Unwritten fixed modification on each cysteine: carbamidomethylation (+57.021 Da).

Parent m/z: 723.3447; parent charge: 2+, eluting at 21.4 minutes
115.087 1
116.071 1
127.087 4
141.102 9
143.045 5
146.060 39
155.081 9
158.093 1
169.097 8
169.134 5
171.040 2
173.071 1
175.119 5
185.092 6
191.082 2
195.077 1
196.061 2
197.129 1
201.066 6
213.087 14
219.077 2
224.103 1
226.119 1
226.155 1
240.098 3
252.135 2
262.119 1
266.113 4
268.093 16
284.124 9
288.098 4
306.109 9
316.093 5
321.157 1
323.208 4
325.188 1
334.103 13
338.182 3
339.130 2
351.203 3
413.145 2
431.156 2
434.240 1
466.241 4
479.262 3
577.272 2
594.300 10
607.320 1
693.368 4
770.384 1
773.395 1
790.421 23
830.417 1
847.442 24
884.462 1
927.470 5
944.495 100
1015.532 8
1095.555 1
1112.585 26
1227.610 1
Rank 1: W[+31.9898]DPAPGPVQQYR
Confidence in the match: highly likely, 90%
Modifications: dioxidation on W1; Formula: C65H92N18O20; Calculated mass: 1444.6735 Da; Precursor mass error: +0.9 ppm; Protein match: Collagen alpha-1(XII) chain (COL12A1, A0A3Q2HPX3); Taxon: Equus caballus; Precursor neutral mass: 1444.675 Da; Residues the ladder does not order: none
Explained peaks: [(175.12, "y1"), (338.18, "y2"), (466.24, "y3"), (594.30, "y4"), (693.37, "y5"), (790.42, "y6"), (847.44, "y7"), (944.50, "y8"), (1015.53, "y9"), (1112.59, "y10"), (1227.61, "y11"), (334.10, "b2"), (431.16, "b3"), (158.09, "y1-17"), (321.16, "y2-17"), (577.27, "y4-17"), (773.40, "y6-17"), (830.42, "y7-17"), (927.47, "y8-17"), (1095.56, "y10-17"), (316.09, "b2-18"), (413.15, "b3-18"), (191.08, "a1"), (306.11, "a2"), (127.09, "internal PG-28"), (141.10, "internal PA-28"), (155.08, "internal PG"), (169.10, "internal PA"), (169.13, "internal PV-28"), (185.09, "internal DP-28"), (197.13, "internal PV"), (213.09, "internal DP"), (226.12, "internal APG"), (252.14, "internal PGP"), (284.12, "internal DPA"), (325.19, "internal PVQ"), (351.20, "internal PGPV"), (479.26, "internal PGPVQ"), (607.32, "internal PGPVQQ")]

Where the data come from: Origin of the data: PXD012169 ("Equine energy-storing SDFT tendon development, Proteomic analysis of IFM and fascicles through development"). Taxon: Equus caballus. Experimental condition: material: superficial digital flexor tendon fascicles; time: foetus (6-9 months gestation). Proteins were digested with trypsin. The data come from Q Exactive.